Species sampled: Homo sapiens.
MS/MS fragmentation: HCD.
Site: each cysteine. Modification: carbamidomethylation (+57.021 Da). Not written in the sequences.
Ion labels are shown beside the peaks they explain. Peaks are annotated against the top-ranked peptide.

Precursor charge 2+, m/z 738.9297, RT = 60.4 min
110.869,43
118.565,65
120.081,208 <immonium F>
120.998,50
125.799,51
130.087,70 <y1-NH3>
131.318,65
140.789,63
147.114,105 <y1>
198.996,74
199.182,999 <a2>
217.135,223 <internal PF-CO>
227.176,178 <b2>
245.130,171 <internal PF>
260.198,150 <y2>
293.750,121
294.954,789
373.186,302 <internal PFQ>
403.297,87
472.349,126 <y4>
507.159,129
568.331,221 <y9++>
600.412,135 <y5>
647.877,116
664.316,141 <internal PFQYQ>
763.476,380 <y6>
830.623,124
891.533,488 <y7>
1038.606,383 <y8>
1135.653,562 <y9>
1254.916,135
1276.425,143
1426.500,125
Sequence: ILDPFQYQLVIK
Estimated confidence: 0.99
Elemental formula: C72H113N15O18
Theoretical neutral mass: 1475.8388 Da
Share of listed intensity explained: 69%
Bonds covered: 9 of 11
Residues the ladder does not order: L9-V10